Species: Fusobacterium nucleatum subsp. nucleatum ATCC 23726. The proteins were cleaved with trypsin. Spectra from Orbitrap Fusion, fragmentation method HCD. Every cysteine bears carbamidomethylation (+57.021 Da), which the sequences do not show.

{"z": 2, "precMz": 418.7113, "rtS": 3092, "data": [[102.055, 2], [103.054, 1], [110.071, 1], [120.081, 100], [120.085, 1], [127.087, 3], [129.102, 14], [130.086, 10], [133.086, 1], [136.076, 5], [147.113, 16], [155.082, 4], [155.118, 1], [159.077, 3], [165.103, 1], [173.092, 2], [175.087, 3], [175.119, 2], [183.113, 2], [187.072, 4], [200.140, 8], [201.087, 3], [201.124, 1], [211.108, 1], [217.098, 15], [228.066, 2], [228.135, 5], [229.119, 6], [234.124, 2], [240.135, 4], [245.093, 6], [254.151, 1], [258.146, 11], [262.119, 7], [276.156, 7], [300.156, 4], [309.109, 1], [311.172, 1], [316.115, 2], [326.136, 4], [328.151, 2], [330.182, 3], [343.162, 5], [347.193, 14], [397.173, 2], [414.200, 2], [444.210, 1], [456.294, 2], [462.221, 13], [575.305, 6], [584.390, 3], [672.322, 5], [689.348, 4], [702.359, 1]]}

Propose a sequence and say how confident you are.
- FNIDAEK | 99%

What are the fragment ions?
{"102.055": "Imm-E", "120.081": "Imm-F", "129.102": "y1-H2O", "130.086": "y1-NH3", "147.113": "y1", "159.077": "int. DA-CO", "173.092": "int. AE-CO", "187.072": "int. DA", "200.140": "int. NI-CO", "201.087": "int. AE", "201.124": "int. ID-CO", "228.135": "int. NI", "229.119": "int. ID", "234.124": "a2", "245.093": "b2-NH3", "258.146": "y2-H2O", "262.119": "b2", "276.156": "y2", "300.156": "int. IDA", "316.115": "int. DAE", "343.162": "int. NID", "347.193": "y3", "414.200": "int. NIDA", "444.210": "y4-H2O", "462.221": "y4", "575.305": "y5", "672.322": "y6-NH3", "689.348": "y6"}

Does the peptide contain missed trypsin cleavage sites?
None present.

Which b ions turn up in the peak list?
b2.

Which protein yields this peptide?
Outer membrane autotransporter barrel domain protein (HMPREF0397_1639, D5REK4), residues 601 to 607.

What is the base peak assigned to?
What appears at m/z 120.081 is Imm-F, namely the immonium ion of phenylalanine.